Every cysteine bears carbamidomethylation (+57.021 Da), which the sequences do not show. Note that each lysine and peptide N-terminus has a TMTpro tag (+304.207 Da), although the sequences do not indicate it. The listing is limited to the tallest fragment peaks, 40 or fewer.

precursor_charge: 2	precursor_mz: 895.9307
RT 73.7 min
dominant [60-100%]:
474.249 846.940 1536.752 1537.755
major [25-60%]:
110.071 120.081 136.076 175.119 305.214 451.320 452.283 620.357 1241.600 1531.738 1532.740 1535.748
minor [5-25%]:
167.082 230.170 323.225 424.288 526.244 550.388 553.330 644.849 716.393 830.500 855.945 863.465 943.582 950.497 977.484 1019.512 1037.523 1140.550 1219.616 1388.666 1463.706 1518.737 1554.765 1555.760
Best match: FTYFSSLS[Phospho]PMAR (prob. 0.98)
Molecular formula: C73[13C]7H121N16[15N]2O24PS; Mass error: +1.9 ppm; Cleavages seen: 8 of 11; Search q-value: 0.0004; Protein's organism: Homo sapiens; Measured neutral mass: 1789.847 Da; Order not fixed by the main ion series: L7-S8, P9-A11
Assignments:
y1	175.119
y4	474.249
b1	452.283
b2	553.330
b3	716.393
b4	863.465
b5	950.497
b6	1037.523
y9-H3PO4	977.484
y10-H3PO4	1140.550
y11-H3PO4	1241.600
b6-H2O	1019.512
a1	424.288
precursor-H3PO4 2+	846.940
F immonium	120.081
Y immonium	136.076
intact tag	305.214

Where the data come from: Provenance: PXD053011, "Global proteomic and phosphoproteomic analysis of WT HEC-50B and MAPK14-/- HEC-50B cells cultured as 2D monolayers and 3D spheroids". The analysed material came from Homo sapiens. The study asks how 3D spheroid culture, which mimics malignant peritoneal effusion, changes the proteome and phosphoproteome of high grade endometrial carcinoma cells, and whether the kinase MAPK14 (p38a) is needed for these changes. Wild type and MAPK14 knockout HEC-50B cells were grown as 2D monolayers or 3D spheroids for 12 days in biological triplicate, then TMTpro 16plex labelled and pooled. These runs are the phosphopeptide-enriched fractions of the pooled plex. The sample: strain: HEC-50B; material: cells; time: 12 days culture; extract: phosphopeptides (Fe-NTA enrichment); mixed conditions: wild type and MAPK14 knockout, 2D monolayer and 3D spheroid; fraction: 2. Digested with trypsin. Data were collected with HCD fragmentation on Orbitrap Exploris 480.